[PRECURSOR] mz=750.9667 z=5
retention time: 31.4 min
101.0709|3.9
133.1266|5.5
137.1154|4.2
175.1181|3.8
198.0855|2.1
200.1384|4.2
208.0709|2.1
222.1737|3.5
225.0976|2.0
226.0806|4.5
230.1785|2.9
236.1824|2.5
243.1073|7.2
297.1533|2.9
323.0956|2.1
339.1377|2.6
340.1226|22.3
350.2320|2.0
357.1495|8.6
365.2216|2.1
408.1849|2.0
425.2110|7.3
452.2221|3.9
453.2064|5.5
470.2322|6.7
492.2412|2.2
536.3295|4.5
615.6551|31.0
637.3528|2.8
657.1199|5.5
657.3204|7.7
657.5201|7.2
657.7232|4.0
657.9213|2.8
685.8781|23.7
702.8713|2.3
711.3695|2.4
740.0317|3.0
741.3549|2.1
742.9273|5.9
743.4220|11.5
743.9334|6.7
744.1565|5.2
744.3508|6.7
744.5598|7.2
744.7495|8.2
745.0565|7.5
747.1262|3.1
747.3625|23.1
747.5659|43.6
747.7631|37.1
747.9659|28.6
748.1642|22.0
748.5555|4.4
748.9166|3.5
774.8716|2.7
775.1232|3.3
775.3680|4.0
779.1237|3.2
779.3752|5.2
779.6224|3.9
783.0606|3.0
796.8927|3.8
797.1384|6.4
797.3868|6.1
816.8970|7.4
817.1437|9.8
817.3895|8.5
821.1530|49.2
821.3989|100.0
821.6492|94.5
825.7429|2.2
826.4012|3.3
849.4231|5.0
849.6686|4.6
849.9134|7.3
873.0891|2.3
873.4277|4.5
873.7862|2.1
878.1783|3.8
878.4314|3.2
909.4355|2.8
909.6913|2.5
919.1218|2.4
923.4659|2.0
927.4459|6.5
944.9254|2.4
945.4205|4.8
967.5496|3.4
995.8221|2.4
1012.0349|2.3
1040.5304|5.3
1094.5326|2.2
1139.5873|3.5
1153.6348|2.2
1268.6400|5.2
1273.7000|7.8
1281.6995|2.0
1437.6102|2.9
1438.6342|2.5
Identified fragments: 175.1181 [y1], 615.6551 [y16³⁺], 740.0317 [y20³⁺], 825.7429 [y22³⁺], 849.4231 [y23³⁺], 873.0891 [y24³⁺], 995.8221 [y28³⁺], 1094.5326 [y31³⁺], 243.1073 [b2], 357.1495 [b3], 470.2322 [b4], 225.0976 [b2-H2O], 226.0806 [b2-NH3], 339.1377 [b3-H2O], 340.1226 [b3-NH3], 452.2221 [b4-H2O], 453.2064 [b4-NH3], 944.9254 [b19-H2O²⁺], 945.4205 [b19-NH3²⁺], 101.0709 [a1], 747.3625 [parent-H2O⁵⁺], 747.5659 [parent-NH3⁵⁺], 297.1533 [internal PAQ], 747.7631 [parent-NH3⁵⁺ iso1], 747.9659 [parent-NH3⁵⁺ iso2], 748.1642 [parent-NH3⁵⁺ iso3], 873.4277 [y24³⁺ iso1]
Best match: QNNLPAQSGSHAAEKGNSDWPERPGLTQTGPGHRR (0.90)
Share of listed intensity explained: 34%; Backbone bonds with an ion: 10 of 34; Precursor neutral mass: 3749.797 Da

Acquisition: The analysed material came from Homo sapiens. Conditions of this sample: extract: whole proteome; method: triplex SILAC (light/medium/heavy), basic reversed-phase fractionation, Q Exactive; silac mix: light lenalidomide 1 uM, medium lenalidomide 10 uM, heavy DMSO; fraction: 23. The proteins had been digested by trypsin. The experiment used HCD for fragmentation.